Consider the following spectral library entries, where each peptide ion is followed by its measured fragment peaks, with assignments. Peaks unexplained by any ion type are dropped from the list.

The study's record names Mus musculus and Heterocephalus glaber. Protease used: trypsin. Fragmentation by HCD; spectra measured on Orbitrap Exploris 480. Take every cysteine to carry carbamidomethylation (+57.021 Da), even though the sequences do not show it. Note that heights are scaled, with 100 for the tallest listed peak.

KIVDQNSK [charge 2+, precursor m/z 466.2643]
690.342;100 y6+
129.102;89 y1-H2O+
803.427;49 y7+
591.273;28 y5+
457.752;18 precursor-NH3++
476.250;18 y4+
348.189;15 y3+
459.219;15 y4-NH3+
458.242;9 y4-H2O+
234.145;8 y2+
214.193;6 a2+
147.113;6 y1+
785.417;6 b7+
242.186;5 b2+
224.177;5 b2-H2O+
786.401;4 y7-NH3+
225.160;4 b2-NH3+
673.317;4 y6-NH3+
445.172;4 int(DQNS)
672.328;4 y6-H2O+
343.164;4 int(VDQ)
456.284;3 b4+
Match probability: 0.99

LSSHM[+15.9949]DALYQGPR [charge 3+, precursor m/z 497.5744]
620.316;100 y5+
457.252;79 y4+
136.076;64 imm(Y)
329.194;55 y3+
758.316;48 b7+
440.226;27 y4-NH3+
733.401;25 y6+
871.398;24 b8+
687.278;16 b6+
694.316;16 b7-CH4SO+
919.470;15 y8+
1002.508;14 y9-CH4SO+
175.119;12 y1+
110.071;11 imm(H)
689.313;10 y12++
255.146;9 y2-NH3+
602.283;9 y10++
570.286;9 y10-CH4SO++
1066.494;8 y9+
344.142;7 b6++
439.242;7 y4-H2O+
804.443;7 y7+
740.309;7 b7-H2O+
807.402;7 b8-CH4SO+
272.172;6 y2+
173.129;6 a2+
843.401;6 a8+
487.161;6 int(SHM[+15.9949]D)
225.099;6 int(SH)
312.130;6 int(SSH)
Match probability: 0.99

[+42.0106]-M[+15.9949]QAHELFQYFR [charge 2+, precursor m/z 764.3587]
1139.565;100 y8+
1002.505;85 y7+
873.451;81 y6+
570.288;50 y8++
760.381;43 y5+
1210.582;42 y9+
661.333;33 y10-NH3++
190.054;31 b1+
254.115;28 b2-CH4SO+
110.071;25 imm(H)
591.255;23 b5-CH4SO+
175.119;18 y1+
318.111;18 b2+
485.248;16 y3+
267.109;15 int(HE)
Match probability: 0.99